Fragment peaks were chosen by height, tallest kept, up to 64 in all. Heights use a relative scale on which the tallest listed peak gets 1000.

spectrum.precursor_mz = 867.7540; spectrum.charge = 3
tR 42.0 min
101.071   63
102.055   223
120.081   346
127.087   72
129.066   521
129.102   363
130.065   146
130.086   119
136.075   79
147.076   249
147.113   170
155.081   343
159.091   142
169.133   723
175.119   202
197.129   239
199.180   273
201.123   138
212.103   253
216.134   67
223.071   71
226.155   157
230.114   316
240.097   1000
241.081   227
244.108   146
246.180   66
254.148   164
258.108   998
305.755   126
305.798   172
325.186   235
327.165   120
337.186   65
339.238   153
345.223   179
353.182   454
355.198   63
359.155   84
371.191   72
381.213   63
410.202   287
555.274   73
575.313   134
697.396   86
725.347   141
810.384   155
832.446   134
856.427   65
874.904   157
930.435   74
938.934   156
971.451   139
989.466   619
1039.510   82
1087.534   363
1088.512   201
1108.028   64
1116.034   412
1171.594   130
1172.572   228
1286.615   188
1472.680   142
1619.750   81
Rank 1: EQLGPVTQEFWDN[Ammonia-loss]LEKETEGLR
ID confidence: 70%
Observed mass: 2600.240 Da
Assigned peaks: Imm-Q 101.07; a1 102.06; Imm-F 120.08; int(GP-CO) 127.09; int(GP) 155.08; Imm-W 159.09; int(PV-CO) 169.13; y1 175.12; int(PV) 197.13; int(VT) 201.12; a2 230.11; b2-H2O 240.10; b2-NH3 241.08; int(GPV) 254.15; b2 258.11; y3 345.22; b3-H2O 353.18; int(GPVT) 355.20; int(TQE) 359.16; b3 371.19; b4-H2O 410.20; int(PVTQE) 555.27; y5 575.31; y13++ 810.38; y7 832.45; y14++ 874.90; y15-NH3++ 930.44; y15++ 938.93; y16++ 989.47; y18++ 1087.53; y19++ 1116.03; y10 1171.59; y20++ 1172.57; y11 1286.62; y12 1472.68; y13 1619.75

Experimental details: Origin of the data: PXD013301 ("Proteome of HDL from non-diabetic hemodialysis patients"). organism=Homo sapiens. Conditions of this sample: material: HDL from plasma; clinical group: hemodialysis, non-diabetic. Digest: trypsin. Instrument used: Q Exactive.